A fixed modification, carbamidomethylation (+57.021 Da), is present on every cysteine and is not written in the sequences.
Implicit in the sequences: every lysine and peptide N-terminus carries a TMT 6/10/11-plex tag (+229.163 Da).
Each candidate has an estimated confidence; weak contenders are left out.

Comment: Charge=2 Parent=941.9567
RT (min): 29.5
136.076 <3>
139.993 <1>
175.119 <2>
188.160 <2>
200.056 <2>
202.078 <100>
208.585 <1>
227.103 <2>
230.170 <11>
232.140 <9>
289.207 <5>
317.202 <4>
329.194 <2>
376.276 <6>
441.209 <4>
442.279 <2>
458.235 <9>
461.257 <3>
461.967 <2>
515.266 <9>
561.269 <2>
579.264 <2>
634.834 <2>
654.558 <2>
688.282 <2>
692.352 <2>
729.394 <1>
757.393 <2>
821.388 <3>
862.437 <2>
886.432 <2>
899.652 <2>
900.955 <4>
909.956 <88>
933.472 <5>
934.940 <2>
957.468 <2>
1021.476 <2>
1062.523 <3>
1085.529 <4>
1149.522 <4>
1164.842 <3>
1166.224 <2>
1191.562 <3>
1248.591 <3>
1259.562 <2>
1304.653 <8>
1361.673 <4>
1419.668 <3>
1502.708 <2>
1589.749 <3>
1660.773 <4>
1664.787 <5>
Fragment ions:
m/z 136.076: Imm-Y
m/z 175.119: y1
m/z 230.170: whole tag
m/z 232.140: y2
m/z 289.207: a1
m/z 317.202: b1
m/z 441.209: y4-17
m/z 458.235: y4
m/z 515.266: b3-64
m/z 579.264: b3
m/z 692.352: b4
m/z 757.393: b5-64
m/z 821.388: b5
m/z 862.437: y7
m/z 886.432: b6-64
m/z 909.956: prec-64(2+)
m/z 933.472: y8
m/z 957.468: b7-64
m/z 1021.476: b7
m/z 1062.523: y9
m/z 1085.529: b8-64
m/z 1149.522: b8
m/z 1191.562: y10
m/z 1248.591: b9-64
m/z 1304.653: y11
m/z 1361.673: b10-64
m/z 1419.668: y12
m/z 1502.708: y13-64
Proposed sequence: SM[Oxidation]DIEEAQYLPEGR - 0.99
Molecular formula: C77[13C]4H128N19[15N]O29S
Theoretical neutral mass: 1881.8981 Da
Precursor error: +0.4 ppm
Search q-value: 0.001
Measured neutral mass: 1881.899 Da
Order not fixed by the main ion series: Y9-L10, P11-E12

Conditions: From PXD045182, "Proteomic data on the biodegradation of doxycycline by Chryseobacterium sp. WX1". The sample under study is from Chryseobacterium sp. P567. Experimental condition: strain: WX1; material: cells; time: 24 h; medium: doxycycline degradation medium. Proteins were subjected to digestion with trypsin. Spectra were acquired by HCD fragmentation; the instrument was Orbitrap Exploris 480.